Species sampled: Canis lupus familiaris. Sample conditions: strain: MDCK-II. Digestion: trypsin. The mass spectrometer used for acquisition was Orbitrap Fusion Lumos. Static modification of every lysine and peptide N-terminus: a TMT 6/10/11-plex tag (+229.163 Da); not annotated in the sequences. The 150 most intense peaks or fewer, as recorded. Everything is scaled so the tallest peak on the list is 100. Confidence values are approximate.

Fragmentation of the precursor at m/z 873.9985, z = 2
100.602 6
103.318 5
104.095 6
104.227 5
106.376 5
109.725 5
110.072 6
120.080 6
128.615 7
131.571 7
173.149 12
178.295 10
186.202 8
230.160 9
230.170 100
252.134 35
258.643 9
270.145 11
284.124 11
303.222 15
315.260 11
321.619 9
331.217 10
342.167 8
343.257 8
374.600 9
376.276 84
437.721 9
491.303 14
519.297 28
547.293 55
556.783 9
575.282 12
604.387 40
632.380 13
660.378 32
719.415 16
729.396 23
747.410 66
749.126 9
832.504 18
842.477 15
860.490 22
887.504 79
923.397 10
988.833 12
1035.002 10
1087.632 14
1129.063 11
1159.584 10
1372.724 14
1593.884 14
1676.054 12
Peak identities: 230.17 [cleaved tag], 284.12 [int(PAD)], 303.22 [a(1)], 331.22 [b(1)], 376.28 [y(1)], 491.30 [y(2)], 519.30 [a(3)], 547.29 [b(3)], 604.39 [y(3)], 632.38 [a(4)], 660.38 [b(4)], 719.42 [y(4)], 729.40 [b(5)-H2O], 747.41 [b(5)], 832.50 [a(6)], 842.48 [b(6)-H2O], 860.49 [b(6)], 887.50 [y(6)]
Candidates, best first:
  TSEISIPADLDK (firm, 99%)
Mods: only the fixed ones
Formula: C71[13C]8H133N15[15N]2O26
Monoisotopic mass: 1745.9817 Da
Precursor error: +0.4 ppm
Share of listed intensity explained: 65%
Bond coverage: 9 of 11
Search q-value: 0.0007
Precursor neutral mass: 1745.982 Da